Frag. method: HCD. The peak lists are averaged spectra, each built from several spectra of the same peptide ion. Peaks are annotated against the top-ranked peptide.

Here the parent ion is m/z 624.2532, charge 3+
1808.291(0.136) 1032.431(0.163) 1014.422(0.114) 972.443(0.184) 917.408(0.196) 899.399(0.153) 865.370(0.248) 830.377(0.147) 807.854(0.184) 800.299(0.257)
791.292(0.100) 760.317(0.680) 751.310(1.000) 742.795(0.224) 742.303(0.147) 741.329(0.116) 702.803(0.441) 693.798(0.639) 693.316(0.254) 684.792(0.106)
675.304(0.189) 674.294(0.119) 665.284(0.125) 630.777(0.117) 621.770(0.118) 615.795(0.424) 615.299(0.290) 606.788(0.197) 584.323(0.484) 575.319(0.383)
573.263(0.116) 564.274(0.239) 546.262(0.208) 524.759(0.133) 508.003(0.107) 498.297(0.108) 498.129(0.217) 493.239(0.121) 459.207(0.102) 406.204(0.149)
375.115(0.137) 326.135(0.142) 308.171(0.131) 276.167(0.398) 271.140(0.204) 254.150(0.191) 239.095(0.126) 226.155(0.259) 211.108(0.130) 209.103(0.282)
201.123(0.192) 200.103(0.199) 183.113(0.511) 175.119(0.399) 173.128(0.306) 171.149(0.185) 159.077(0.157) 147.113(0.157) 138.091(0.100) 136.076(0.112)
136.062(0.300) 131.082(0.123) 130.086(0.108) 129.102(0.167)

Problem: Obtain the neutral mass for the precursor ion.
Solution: A neutral mass of 1869.738 Da follows from (m/z − 1.00728) × 3.

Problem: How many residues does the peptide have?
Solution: 18 amino acid residues.

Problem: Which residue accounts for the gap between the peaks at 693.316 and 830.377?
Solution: For a gap of 137.061, the match is histidine (H), with residue mass 137.059.

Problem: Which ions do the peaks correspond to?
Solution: {"y1 +R": 175.119, "y4 +SGS": 406.204, "y5 +S": 493.239, "y6 +A": 564.274, "y7 +E": 693.316, "y8 +H": 830.377, "y9 +S": 917.408, "y9^2": 459.207, "y10 +D": 1032.431, "y11^2 +L": 573.263, "y12^2 +D": 630.777, "y15^2 +DGS[Phospho]": 800.299, "b2 +AS": 159.077, "y6-H2O": 546.262, "y7-H2O": 675.304, "y9-H2O": 899.399, "y10-H2O": 1014.422, "y12-H2O^2": 621.770, "y13-H3PO4^2": 665.284, "y14-H3PO4^2": 693.798, "y15-H3PO4^2": 751.310, "y15-H2O^2": 791.292, "y16-H3PO4^2": 807.854, "b3-H2O": 254.150, "a2": 131.082, "internal-SI-CO": 173.128, "internal-SI-H2O": 183.113, "internal-SI": 201.123}

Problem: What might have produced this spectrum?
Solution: ASIDGS[Phospho]DLDSHEASSGSR [firm, 99%]

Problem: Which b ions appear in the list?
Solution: b2.